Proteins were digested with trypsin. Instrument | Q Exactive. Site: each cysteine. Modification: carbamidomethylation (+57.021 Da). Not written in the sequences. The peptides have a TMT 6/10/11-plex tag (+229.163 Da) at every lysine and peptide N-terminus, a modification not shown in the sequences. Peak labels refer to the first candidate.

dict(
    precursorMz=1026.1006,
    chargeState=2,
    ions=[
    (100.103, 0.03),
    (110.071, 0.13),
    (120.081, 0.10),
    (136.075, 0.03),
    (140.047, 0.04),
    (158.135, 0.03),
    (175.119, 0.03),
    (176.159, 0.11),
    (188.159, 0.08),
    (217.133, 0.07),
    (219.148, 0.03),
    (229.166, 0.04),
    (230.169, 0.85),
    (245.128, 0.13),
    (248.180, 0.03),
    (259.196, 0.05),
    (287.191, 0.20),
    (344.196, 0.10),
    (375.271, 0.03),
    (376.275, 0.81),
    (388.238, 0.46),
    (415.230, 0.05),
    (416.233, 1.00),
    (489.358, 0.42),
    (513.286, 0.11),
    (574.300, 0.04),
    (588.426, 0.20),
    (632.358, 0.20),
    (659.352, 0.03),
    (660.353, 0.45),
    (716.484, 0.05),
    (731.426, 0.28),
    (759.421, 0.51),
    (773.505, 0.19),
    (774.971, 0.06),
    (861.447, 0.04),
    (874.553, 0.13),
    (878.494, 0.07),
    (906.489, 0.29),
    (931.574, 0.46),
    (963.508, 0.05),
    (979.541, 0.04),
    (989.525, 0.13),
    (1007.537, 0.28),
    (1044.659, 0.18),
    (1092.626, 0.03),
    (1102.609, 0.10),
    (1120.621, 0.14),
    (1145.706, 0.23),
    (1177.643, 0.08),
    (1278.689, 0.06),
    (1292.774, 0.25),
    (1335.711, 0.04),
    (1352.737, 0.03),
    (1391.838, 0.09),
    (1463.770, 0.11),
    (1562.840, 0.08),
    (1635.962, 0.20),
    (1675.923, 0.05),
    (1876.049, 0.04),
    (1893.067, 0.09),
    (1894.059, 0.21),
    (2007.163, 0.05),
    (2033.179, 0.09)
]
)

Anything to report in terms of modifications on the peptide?
No reportable modification.

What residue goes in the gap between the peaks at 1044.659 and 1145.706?
Peak-to-peak difference 101.047; matches threonine (T), residue mass 101.048.

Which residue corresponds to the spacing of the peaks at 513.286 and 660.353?
The separation is 147.067, consistent with phenylalanine (F) at residue mass 147.068.

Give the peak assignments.
y1 +K 376.28
y2 +I 489.36
y3 +V 588.43
y4 +Q 716.48
y5 +G 773.51
y6 +T 874.55
y7 +G 931.57
y8 +L 1044.66
y9 +T 1145.71
y10 +F 1292.77
y11 +V 1391.84
y13 +PF 1635.96
b1 +G 287.19
b2 +E 416.23
b3 +P 513.29
b4 +F 660.35
b5 +V 759.42
b6 +F 906.49
b7 +T 1007.54
b8 +L 1120.62
b9 +G 1177.64
b10 +T 1278.69
b11 +G 1335.71
b12 +Q 1463.77
b13 +V 1562.84
b14 +I 1675.92
b7-H2O 989.53
b8-H2O 1102.61
a1 259.20
a2 388.24
a4 632.36
a5 731.43
a6 878.49
a7 979.54
a8 1092.63
int PF-CO 217.13
int PF 245.13
int PFV 344.20
Imm-F 120.08
tag ion 230.17

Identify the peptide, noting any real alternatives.
* GEPFVFTLGTGQVIK 99%

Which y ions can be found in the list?
y1, y2, y3, y4, y5, y6, y7, y8, y9, y10, y11 and y13.

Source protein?
peptidylprolyl isomerase (NEMVEDRAFT_v1g28706, A7S7R3), residues 62 to 76.

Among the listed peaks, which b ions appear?
b1, b2, b3, b4, b5, b6, b7, b8, b9, b10, b11, b12, b13 and b14.